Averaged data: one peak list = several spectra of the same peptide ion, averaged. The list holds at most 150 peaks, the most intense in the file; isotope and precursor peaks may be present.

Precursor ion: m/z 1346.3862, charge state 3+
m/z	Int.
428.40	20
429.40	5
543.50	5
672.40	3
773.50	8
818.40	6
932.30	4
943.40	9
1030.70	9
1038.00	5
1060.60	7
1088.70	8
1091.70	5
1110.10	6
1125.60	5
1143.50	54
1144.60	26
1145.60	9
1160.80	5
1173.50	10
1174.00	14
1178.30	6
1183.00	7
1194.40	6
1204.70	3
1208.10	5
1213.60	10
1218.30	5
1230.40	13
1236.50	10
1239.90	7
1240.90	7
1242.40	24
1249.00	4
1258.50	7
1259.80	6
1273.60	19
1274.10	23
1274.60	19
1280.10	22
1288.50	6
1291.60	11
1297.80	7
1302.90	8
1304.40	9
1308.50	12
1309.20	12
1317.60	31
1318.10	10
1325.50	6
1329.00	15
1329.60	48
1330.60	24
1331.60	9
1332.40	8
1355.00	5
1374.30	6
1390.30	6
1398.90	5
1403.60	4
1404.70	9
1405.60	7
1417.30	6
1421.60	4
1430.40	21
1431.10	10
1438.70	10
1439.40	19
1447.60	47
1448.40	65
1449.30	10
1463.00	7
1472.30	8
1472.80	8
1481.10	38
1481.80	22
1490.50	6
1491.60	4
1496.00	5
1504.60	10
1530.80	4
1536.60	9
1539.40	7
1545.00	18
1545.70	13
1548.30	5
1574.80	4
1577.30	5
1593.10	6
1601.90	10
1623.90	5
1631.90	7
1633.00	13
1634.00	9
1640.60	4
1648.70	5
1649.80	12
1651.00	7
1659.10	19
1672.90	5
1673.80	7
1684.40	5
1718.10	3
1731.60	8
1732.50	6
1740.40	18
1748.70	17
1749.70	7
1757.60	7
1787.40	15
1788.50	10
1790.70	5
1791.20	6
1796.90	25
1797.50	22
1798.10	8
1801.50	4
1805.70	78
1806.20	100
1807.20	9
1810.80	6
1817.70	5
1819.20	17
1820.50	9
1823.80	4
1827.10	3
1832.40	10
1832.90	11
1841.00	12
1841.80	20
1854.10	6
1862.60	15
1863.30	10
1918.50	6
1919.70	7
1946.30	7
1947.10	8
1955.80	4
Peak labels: y4 428.40; y6 +ED 672.40; y7 +T 773.50; y9 +GI 943.40; y11 +LS 1143.50; y12 +D 1258.50; y13 +A 1329.60; y16 +NND 1672.90; y19²⁺ +RVF 1038.00; y20²⁺ +T 1088.70; y22²⁺ +GI 1173.50; y23²⁺ +L 1230.40; y25²⁺ +SS 1317.60; y27²⁺ +LL 1430.40; y28²⁺ +T 1481.10; y29²⁺ +K 1545.00; y32²⁺ +YNL 1740.40; y34²⁺ +GT 1819.20; y35²⁺ +S 1862.60; b12 1291.60; b13 +L 1404.70; b26²⁺ 1390.30; b27²⁺ +D 1447.60; b28²⁺ +L 1504.60; b31²⁺ +SGI 1633.00; b34²⁺ +TED 1805.70; b35²⁺ +A 1841.00; y11-H2O 1125.60; b8-H2O 818.40; b12-NH3 1274.60; b27-H2O²⁺ 1438.70; y24²⁺ or b12-H2O 1273.60; y4 M+1 429.40; y11 M+1 1144.60; y13 M+1 1330.60; b13 M+1 1405.60
Possible sequences:
1. LSISGTYNLKTLLSSLGITRVFNNDADLSGITEDAPLK (0.99)
Molecular formula: C178H294N46O60; Calculated monoisotopic mass: 4036.1368 Da; Bonds covered: 22 of 37; Protein: Alpha-1-antiproteinase (Serpina1, P17475); Protein positions: 309-346; Organism: Rattus norvegicus

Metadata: Material from Rattus norvegicus was analysed. Peptides were fragmented with CID. Fragments were measured at unit resolution, so match them within 0.5 m/z.